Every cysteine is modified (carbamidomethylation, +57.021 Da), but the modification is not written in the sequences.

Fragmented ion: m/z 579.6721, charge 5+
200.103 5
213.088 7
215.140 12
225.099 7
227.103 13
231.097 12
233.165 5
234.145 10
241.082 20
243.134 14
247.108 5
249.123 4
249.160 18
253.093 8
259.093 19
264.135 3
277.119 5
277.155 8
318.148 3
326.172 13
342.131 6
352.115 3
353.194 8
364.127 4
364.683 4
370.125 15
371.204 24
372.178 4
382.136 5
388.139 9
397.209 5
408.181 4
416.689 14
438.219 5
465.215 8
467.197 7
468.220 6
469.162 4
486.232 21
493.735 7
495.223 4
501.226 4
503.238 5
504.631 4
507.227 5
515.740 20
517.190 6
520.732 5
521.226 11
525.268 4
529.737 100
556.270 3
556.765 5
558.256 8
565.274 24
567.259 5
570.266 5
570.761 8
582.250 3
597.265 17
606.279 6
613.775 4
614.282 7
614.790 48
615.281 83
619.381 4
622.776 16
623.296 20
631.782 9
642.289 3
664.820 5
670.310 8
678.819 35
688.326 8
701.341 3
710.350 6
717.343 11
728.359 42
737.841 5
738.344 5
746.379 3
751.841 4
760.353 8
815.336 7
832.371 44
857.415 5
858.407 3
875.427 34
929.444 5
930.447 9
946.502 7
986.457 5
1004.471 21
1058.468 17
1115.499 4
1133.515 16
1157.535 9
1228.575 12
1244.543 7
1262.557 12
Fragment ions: 234.145 = y(2) +SK, 371.204 = y(3) +H, 486.232 = y(4) +D, 615.281 = y(5) +E, 728.359 = y(6) +I, 364.683 = y(6)^2, 875.427 = y(7) +F, 438.219 = y(7)^2, 1004.471 = y(8) +E, 1133.515 = y(9) +E, 567.259 = y(9)^2, 1262.557 = y(10) +E, 631.782 = y(10)^2, 688.326 = y(11)^2 +L, 467.197 = b(4), 717.343 = b(6) +LH, 832.371 = b(7) +D, 416.689 = b(7)^2, 465.215 = b(8)^2 +P, 1058.468 = b(9) +E, 529.737 = b(9)^2, 1157.535 = b(10) +V, 1228.575 = b(11) +A, 614.790 = b(11)^2, 678.819 = b(12)^2 +Q, 760.353 = b(13)^2 +Y, 353.194 = y(3)-18, 468.220 = y(4)-18, 597.265 = y(5)-18, 710.350 = y(6)-18, 857.415 = y(7)-18, 858.407 = y(7)-17, 986.457 = y(8)-18, 493.735 = y(8)-18^2, 1115.499 = y(9)-18, 558.256 = y(9)-18^2, 1244.543 = y(10)-18, 622.776 = y(10)-18^2, 225.099 = b(4)-18^2, 408.181 = b(7)-17^2, 520.732 = b(9)-18^2, 521.226 = b(9)-17^2, 570.266 = b(10)-18^2, 570.761 = b(10)-17^2, 606.279 = b(11)-17^2, 670.310 = b(12)-17^2, 751.841 = b(13)-17^2, 200.103 = AQ internal, 213.088 = DP internal, 215.140 = LE-28 internal, 227.103 = PE internal, 231.097 = EE-28 internal, 241.082 = EE-18 internal, 243.134 = LE internal, 249.123 = EF-28 internal, 249.160 = YL-28 internal, 253.093 = HD internal, 259.093 = EE internal, 277.119 = EF internal, 277.155 = YL internal, 326.172 = PEV internal, 342.131 = DPE internal, 364.127 = EDH-18 internal, 370.125 = EEE-18 internal, 372.178 = LEE internal, 382.136 = EDH internal, 388.139 = EEE internal, 397.209 = PEVA internal, 495.223 = IEDH internal, 503.238 = HLHD internal, 525.268 = PEVAQ internal
Call: NSQHLHDPEVAQYLEEEFIEDHSK
Reliability: 0.99
Mods: none; Formula: C126H184N34O45; Bonds covered: 18 of 23; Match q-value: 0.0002; Residues whose order the peaks leave open: N1-H4, L5-H6, S23-K24

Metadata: Species of origin: Galleria mellonella. Recorded for this sample: material: saliva; time: larva; medium: beeswax. The digesting enzyme was trypsin. Instrument = Q Exactive HF.